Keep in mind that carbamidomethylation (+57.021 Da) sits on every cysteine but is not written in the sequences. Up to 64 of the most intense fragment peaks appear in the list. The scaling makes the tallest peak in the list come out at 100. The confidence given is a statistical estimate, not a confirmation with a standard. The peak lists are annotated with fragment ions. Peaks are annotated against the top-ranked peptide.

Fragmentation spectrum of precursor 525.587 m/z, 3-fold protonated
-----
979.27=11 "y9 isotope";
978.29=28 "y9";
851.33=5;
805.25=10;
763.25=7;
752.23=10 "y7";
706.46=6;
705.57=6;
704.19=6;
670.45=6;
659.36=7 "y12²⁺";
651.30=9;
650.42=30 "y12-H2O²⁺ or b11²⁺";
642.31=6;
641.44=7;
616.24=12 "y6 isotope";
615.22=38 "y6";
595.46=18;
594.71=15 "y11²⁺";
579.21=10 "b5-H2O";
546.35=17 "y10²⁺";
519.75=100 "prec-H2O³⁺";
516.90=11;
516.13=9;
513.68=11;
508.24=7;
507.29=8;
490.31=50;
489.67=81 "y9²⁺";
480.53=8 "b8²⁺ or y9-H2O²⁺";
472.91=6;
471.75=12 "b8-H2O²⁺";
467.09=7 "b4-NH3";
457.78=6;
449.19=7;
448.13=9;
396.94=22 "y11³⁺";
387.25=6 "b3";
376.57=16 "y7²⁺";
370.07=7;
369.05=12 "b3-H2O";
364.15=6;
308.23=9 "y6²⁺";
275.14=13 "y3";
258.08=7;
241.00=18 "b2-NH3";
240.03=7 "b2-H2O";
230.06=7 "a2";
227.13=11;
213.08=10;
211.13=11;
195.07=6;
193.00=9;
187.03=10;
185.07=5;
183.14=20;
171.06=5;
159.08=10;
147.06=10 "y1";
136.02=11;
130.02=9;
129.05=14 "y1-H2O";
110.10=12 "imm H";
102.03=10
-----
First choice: QEEPLPEHPQDGAK
Estimated confidence: high
Modifications: none; Molecular formula: C67H103N19O25; Share of listed intensity explained: 60%; Cleavages seen: 8 of 13; Protein: Multidrug and toxin extrusion protein 1 (SLC47A1, Q96FL8); Protein positions: 523-536; Taxon: Homo sapiens

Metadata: Biological source: Homo sapiens. Conditions of this sample: material: frozen kidney biopsy tissue; extract: IgG co-immunoprecipitation (protein G beads). The protein sample was treated with trypsin for digestion. The spectra were recorded on Orbitrap Fusion Lumos. The fragment scans are low resolution (about ±0.5 m/z).